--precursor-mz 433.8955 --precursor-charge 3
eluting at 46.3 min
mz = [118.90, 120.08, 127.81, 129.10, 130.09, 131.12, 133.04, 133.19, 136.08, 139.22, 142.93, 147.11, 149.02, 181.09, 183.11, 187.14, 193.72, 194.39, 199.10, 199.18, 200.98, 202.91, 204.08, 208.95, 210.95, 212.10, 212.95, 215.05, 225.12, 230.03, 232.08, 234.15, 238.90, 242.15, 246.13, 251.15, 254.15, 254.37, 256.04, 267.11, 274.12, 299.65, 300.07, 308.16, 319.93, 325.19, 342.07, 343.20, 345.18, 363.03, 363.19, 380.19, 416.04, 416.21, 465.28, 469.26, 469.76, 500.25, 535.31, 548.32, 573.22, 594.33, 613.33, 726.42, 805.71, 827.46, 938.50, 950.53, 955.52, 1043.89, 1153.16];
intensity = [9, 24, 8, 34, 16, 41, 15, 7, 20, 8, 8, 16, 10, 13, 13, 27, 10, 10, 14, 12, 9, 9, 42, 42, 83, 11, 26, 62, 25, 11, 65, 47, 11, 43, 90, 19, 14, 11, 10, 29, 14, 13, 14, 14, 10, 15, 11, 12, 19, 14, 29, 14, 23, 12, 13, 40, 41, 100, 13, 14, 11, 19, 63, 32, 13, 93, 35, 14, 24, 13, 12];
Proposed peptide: AC(+57.02)LQTLLHESK 99%
Molecular formula: C55H94N16O18S | Mass error: -0.5 ppm | Backbone bonds with an ion: 9 of 10 | Protein match: Uncharacterized protein (PBANKA_0807900, A0A509AIE0) | Protein positions: 1065-1075 | Protein's organism: Plasmodium berghei | Precursor neutral mass: 1298.665 Da | Order taken from the database: A1-C2
Annotation:
ion	m/z
y1-H2O	129.10
y1-NH3	130.09
immonium C(cam)	133.04
y1	147.11
a2	204.08
b2	232.08
y2	234.15
internal LQT-H2O	325.19
internal LQT	343.20
y3-H2O	345.18
y3	363.19
internal LHE	380.19
internal TLLH	465.28
y8-H2O²⁺	469.26
y8-NH3²⁺	469.76
y4	500.25
y5	613.33
y6	726.42
y7	827.46
y8-NH3	938.50
y8	955.52

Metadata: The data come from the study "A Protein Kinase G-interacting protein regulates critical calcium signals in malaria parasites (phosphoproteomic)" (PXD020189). Sample source (organism): Plasmodium berghei ANKA. The sample: strain: ANKA. Proteins were cut into peptides with trypsin. The mass spectrometer used for acquisition was Orbitrap Fusion Lumos.